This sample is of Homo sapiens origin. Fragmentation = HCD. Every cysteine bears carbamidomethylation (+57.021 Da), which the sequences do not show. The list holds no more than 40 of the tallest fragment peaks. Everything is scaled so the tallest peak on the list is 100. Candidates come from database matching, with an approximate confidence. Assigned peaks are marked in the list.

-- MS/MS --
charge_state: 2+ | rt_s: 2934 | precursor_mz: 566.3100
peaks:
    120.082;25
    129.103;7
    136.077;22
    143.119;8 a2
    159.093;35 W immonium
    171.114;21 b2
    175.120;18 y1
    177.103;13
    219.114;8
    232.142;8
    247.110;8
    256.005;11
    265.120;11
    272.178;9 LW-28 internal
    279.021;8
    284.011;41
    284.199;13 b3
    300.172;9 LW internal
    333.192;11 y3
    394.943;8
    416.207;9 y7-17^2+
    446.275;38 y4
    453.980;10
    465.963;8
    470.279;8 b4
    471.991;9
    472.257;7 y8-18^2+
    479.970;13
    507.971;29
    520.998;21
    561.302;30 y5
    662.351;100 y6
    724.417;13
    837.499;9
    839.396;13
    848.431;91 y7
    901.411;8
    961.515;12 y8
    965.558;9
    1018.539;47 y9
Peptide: IGLWTDISAR
Confidence: high, 90%
Chemical formula: C51H82N14O15 | Theoretical neutral mass: 1130.6084 Da | Matched intensity: 60% | Source protein: DNA damage-binding protein 1 (DDB1, Q16531) | Position in protein: 558-567 | Species: Homo sapiens | Measured neutral mass: 1130.605 Da | Stretches of unproven order: S8-A9